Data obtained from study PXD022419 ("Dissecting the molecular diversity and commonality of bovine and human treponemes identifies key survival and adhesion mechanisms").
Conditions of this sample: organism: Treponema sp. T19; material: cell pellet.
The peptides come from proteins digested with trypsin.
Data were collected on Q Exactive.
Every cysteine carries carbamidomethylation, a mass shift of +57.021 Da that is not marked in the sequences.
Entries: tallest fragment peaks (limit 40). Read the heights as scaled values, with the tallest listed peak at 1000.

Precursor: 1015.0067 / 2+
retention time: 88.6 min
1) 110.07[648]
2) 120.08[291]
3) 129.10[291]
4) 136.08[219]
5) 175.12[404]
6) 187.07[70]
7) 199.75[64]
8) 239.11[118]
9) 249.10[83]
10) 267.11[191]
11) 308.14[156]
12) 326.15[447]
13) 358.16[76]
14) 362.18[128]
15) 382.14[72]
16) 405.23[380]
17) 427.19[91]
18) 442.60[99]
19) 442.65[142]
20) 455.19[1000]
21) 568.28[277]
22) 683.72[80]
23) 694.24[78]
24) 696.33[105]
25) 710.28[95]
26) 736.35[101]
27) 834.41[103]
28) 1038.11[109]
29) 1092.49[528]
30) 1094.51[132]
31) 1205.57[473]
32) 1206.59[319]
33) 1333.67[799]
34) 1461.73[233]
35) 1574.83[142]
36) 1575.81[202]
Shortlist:
1) TSHEIQKIEEVSQDVMR (0.99)
Modified residues: none
Theoretical neutral mass: 2027.9946 Da
Error: +2.1 ppm
Intensity explained: 70%
Cleavages seen: 9 of 16
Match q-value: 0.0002
Protein match: Pyruvate:ferredoxin (Flavodoxin) oxidoreductase (HMPREF9195_00206, A0AA87NRN2)
Protein positions: 177-193
Ions assigned: 110.07 (imm(H)); 175.12 (y_1); 239.11 (HE-CO internal); 249.10 (HE-H2O internal); 267.11 (HE internal); 308.14 (b_3-H2O); 326.15 (b_3); 358.16 (EEV internal); 405.23 (y_3); 455.19 (b_4); 568.28 (b_5); 696.33 (b_6); 834.41 (y_7); 1092.49 (y_9); 1205.57 (y_10); 1333.67 (y_11); 1461.73 (y_12); 1574.83 (y_13)